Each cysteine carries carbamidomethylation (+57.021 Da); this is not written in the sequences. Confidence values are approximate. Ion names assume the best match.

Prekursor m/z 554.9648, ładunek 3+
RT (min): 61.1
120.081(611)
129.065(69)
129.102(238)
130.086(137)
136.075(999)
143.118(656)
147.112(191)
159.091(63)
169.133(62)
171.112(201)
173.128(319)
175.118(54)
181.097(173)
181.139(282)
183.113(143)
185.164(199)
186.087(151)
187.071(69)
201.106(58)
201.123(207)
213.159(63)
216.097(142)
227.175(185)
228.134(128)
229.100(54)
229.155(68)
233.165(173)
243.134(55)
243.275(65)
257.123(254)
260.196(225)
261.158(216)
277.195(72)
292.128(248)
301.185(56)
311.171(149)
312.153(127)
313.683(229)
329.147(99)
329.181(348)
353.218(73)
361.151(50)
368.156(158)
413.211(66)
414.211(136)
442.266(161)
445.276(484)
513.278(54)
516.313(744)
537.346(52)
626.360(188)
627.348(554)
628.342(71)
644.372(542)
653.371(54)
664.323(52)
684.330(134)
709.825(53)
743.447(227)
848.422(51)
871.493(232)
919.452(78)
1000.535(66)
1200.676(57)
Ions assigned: 129.065: internal GA; 129.102: y1-H2O; 130.086: y1-NH3; 136.075: imm. Y; 143.118: a2; 147.112: y1; 171.112: b2; 173.128: internal SL-CO; 183.113: internal SL-H2O; 186.087: internal GQ; 187.071: internal EG; 201.123: internal SL; 216.097: internal QS; 228.134: internal VQ; 243.134: internal LE; 257.123: internal QAG; 260.196: y2; 292.128: internal YQ; 311.171: internal QSL-H2O; 329.181: internal QSL; 445.276: y4; 516.313: y5; 627.348: y6-NH3; 644.372: y6; 743.447: y7; 848.422: b8; 871.493: y9; 919.452: b9; 1000.535: y10
Proposed sequence: GIYQSLEGAVQAGQLK isolated at M+1 (90%)
Molecular formula: C73H120N20O24 | Share of listed intensity explained: 65% | Cleavages seen: 10 of 15 | Protein's organism: Homo sapiens | Observed mass: 1661.873 Da (M+1 peak)

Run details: Biological source: Homo sapiens. Experimental condition: run type: fraction series; material: primary fibroblasts, quiescent; genotype: mixed 1:1: Atg5 knockout and wild type with vector; method: SILAC 13C6 Arg/Lys heavy (wild type) vs light (Atg5-/-), high-pH fractionation, Q Exactive; silac mix: heavy wild type plus vector, light Atg5-/-; fraction: fraction 5. Protease for the digest: trypsin. Precursors were fragmented using HCD.